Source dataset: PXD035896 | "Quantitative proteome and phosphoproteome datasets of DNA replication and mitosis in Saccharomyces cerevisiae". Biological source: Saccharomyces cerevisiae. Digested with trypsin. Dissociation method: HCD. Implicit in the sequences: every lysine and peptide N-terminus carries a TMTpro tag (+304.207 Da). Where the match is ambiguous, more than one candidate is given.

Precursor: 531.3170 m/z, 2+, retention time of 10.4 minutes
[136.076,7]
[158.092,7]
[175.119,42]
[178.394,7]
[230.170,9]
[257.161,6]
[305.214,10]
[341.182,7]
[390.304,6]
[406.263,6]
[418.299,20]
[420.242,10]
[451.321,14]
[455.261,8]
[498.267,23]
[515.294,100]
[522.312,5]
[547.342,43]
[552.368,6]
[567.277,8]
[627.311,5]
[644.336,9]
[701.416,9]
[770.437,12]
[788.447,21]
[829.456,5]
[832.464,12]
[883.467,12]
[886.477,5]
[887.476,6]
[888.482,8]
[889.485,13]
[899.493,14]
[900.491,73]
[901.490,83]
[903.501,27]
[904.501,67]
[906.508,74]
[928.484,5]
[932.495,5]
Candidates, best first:
- IEPGSVR: confident
Molecular formula: C40[13C]7H81N11[15N]2O14
Explained intensity: 40%
Bond coverage: 5 of 6
Source protein: Ribosome biogenesis protein SLX9 (SLX9, P53251)
Neutral mass: 1060.619 Da
Order not fixed by the main ion series: P3-G4
Peaks accounted for:
y1-NH3	158.092
y1	175.119
y2-NH3	257.161
tag ion	305.214
int(PGSV)	341.182
a1	390.304
b1	418.299
y5-NH3	498.267
y5	515.294
prec-H2O++	522.312
b2	547.342
y6-NH3	627.311
y6	644.336
b4	701.416
b5-H2O	770.437
b5	788.447